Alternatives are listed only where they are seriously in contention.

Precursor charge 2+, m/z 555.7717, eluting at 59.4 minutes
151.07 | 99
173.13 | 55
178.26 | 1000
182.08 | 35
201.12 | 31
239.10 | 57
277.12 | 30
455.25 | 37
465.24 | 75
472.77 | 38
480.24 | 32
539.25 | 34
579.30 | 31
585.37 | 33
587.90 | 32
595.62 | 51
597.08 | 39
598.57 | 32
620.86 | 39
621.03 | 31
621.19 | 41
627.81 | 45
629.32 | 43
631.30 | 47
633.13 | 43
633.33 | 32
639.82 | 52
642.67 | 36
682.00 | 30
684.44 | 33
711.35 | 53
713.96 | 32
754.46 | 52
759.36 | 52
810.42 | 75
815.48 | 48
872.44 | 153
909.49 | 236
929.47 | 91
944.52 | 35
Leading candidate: AHFFQQLGY [0.99]
Bond coverage: 4 of 8 | Protein match: Matrix remodeling-associated protein 8 (MXRA8, Q9BRK3) | Location: 336-344 | Protein's organism: Homo sapiens | Measured neutral mass: 1109.529 Da | Stretches of unproven order: A1-Q5
Fragment annotation:
y1+	182.08
y2+	239.10
b8++	465.24
y4+	480.24
b5+	631.30
b6+	759.36
b7+	872.44
b8+	929.47
Probable second peptide in the scan: TVVVRIM[Oxidation]EF (2+), giving b2+ 201.12, y5+ 711.35, y6+ 810.42, b7+ 815.48, y7+ 909.49, b8+ 944.52

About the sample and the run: The material is from Homo sapiens. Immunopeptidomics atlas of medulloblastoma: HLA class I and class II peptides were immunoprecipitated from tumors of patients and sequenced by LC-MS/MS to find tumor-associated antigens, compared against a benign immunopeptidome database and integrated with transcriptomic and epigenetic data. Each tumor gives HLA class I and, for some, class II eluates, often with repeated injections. Prep note: protease digestion skipped. MS/MS on Orbitrap Fusion Lumos, fragmentation by CID.